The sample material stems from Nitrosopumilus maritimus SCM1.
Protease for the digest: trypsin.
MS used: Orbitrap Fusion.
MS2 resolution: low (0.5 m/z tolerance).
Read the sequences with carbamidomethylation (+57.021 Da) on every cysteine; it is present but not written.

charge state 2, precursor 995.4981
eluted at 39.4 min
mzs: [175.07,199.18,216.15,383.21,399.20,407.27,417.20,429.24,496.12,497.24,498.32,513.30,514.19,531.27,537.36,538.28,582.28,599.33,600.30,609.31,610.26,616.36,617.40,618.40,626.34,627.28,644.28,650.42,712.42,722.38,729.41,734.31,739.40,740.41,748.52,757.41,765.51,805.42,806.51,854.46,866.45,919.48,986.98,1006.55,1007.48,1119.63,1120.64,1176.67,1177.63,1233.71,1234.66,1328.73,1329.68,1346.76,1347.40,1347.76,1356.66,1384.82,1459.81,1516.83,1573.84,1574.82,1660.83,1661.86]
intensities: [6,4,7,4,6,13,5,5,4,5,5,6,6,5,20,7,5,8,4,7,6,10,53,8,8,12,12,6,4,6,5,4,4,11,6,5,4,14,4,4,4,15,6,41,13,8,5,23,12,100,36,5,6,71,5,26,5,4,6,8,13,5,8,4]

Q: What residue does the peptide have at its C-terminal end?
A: R, that is, arginine.

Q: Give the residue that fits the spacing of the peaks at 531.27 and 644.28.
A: The gap equals 113.01 and corresponds to leucine or isoleucine (L/I), which has a residue mass of 113.08.

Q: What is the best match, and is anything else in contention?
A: TNNSGGILGGISNGMPITMR [very high, 99%]

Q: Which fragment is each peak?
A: 1233.71 [y12]; 1346.76 [y13]; 617.40 [y5]; 1006.55 [y9]; 1234.66 [y12+i]; 1176.67 [y11]; 919.48 [y8]; 805.42 [y7]; 1007.48 [y9+i]; 407.27 [y3]; 1573.84 [y16]; 627.28 [b7-NH3]; 1177.63 [y11+i]; 644.28 [b7]; 740.41 [b8-NH3]; 616.36 [a7]; 599.33 [y5-H2O]; 618.40 [y5+i]; 1660.83 [y17]; 626.34 [b7-H2O]; 1516.83 [y15]; 1119.63 [y10]; 216.15 [b2]; 1459.81 [y14]; 175.07 [y1]; 399.20 [b4-H2O]; 514.19 [b6-NH3]; 1329.68 [y13-NH3]; 513.30 [b6-H2O]; 748.52 [y6]; 729.41 [a8]; 1574.82 [y16+i]; 1356.66 [b15-NH3]; 417.20 [b4]; 757.41 [b8]; 531.27 [b6]; 1120.64 [y10+i]; 1328.73 [y13-H2O]; 1661.86 [y17+i]; 199.18 [b2-NH3]; 739.40 [b8-H2O]; 854.46 [b10-NH3]; 806.51 [y7+i]

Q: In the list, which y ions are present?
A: y1, y3, y5, y6, y7, y8, y9, y10, y11, y12, y13, y14, y15, y16 and y17.

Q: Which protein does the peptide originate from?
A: Chorismate synthase (aroC, A9A230), residues 280 to 299.

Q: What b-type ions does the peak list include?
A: b2, b4, b6, b7 and b8.